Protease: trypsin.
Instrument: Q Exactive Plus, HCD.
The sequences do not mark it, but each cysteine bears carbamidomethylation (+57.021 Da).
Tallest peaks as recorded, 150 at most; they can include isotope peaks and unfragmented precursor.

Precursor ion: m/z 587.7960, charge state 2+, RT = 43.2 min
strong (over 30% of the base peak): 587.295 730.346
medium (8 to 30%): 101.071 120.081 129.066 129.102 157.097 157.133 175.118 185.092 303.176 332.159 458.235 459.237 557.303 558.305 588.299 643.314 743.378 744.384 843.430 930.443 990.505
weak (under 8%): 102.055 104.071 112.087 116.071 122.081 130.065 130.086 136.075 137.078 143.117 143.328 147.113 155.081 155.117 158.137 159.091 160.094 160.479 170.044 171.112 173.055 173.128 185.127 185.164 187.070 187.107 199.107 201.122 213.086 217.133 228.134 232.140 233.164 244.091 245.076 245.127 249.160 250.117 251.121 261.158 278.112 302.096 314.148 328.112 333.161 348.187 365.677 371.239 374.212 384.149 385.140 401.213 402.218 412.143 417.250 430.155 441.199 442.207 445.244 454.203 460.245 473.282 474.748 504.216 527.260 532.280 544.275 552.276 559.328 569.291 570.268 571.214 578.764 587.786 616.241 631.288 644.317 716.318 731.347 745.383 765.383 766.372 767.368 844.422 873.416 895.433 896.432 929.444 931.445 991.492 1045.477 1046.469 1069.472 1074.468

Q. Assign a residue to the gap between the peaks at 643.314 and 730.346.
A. The peaks are 87.032 apart, matching serine (S) with residue mass 87.032.

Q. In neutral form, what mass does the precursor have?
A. That works out to 1173.577 Da: (m/z − 1.00728) × 2.

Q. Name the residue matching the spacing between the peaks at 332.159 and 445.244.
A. The observed gap, 113.085, agrees with the residue mass of leucine or isoleucine (L/I), 113.084.

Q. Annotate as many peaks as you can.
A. 730.346 -> y6 | 120.081 -> F immonium | 332.159 -> b3 | 643.314 -> y5 | 175.118 -> y1 | 843.430 -> y7 | 303.176 -> y2 | 185.092 -> b2 | 157.097 -> a2 | 990.505 -> y8 | 101.071 -> Q immonium | 731.347 -> y6 13C | 544.275 -> y9 2+ | 445.244 -> b4 | 417.250 -> a4 | 644.317 -> y5 13C | 314.148 -> b3-H2O | 112.087 -> R-NH3 immonium | 365.677 -> y6 2+ | 532.280 -> b5 | 333.161 -> b3 13C

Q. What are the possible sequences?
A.
1) SPFISPQDQR (99%)

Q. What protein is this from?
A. RNA helicase (Mp_5g09990, A0AAF6BGS3), residues 1345 to 1354 (not unique: other genes encoding it, 1).

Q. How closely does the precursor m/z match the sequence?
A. Calculated m/z: 587.7962; error: -0.3 ppm.